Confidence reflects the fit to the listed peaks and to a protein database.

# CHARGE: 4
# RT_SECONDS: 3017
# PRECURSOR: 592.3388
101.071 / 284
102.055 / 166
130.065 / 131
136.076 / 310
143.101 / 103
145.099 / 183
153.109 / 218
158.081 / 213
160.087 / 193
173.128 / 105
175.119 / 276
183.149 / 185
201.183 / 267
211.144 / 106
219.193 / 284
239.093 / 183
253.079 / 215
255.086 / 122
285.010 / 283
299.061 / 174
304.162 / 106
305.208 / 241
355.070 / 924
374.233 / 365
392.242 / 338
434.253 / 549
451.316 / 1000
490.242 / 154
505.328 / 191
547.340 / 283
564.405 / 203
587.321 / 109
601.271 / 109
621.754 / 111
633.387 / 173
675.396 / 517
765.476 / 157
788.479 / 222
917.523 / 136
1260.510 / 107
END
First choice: (+304.21)-EIQIEQQISEVSNLK(+304.21)
Match confidence: almost certain
Runners-up: n/a
Elemental formula: C89[13C]14H176N26[15N]2O34
Theoretical neutral mass: 2365.3314 Da
Mass error: -2.2 ppm
Protein: Putative ribosome-binding protein 1-like isoform X11 (C7M84_012482, A0A423UA04)
Species: Penaeus vannamei
Precursor neutral mass: 2365.326 Da
Order taken from the database: Q6-V11, S12-N13
Fragment ions:
immonium Q 101.071
immonium E 102.055
y(4)-H2O²⁺ 374.233
b(1) 434.253
y(1) 451.316
b(2) 547.340
y(2) 564.405
b(3) 675.396
y(4) 765.476
b(4) 788.479
b(5) 917.523

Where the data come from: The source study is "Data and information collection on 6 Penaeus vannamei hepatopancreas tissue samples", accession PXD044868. The sample material stems from Penaeus vannamei. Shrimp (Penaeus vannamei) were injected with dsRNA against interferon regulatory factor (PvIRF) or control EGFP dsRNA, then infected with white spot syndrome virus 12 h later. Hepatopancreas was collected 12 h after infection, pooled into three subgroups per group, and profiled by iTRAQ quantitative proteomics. The sample: material: hepatopancreas; treatment: white spot syndrome virus infection; time: 12 h post infection. The proteins underwent trypsin digestion. Acquisition was done on Q Exactive HF.